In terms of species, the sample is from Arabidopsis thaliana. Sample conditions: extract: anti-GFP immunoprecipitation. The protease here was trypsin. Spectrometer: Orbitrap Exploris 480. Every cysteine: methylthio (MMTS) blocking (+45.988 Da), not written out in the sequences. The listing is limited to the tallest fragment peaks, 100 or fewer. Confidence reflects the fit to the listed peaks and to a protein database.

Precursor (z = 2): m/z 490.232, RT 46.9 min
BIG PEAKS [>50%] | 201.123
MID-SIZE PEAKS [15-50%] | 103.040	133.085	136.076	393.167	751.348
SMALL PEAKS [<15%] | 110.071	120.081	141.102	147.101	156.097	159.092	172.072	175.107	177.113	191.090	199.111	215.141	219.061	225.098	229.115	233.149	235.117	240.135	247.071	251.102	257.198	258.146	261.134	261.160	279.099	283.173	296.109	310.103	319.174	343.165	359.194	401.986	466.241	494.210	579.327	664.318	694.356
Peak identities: 296.109: y2 +CK, 393.167: y3 +P, 494.210: y4 +T, 664.318: y6 +GL, 751.348: y7 +S, 229.115: b2 +DI, 201.123: a2, 215.141: int. LT, 240.135: int. ISG-H2O, 258.146: int. ISG, 359.194: int. SGLT
Hits:
1) DISGLTPCK | 0.98
Modifications: only the fixed ones
Molecular formula: C40H70N10O14S2
Theoretical neutral mass: 978.4514 Da
Backbone bonds with an ion: 5 of 8
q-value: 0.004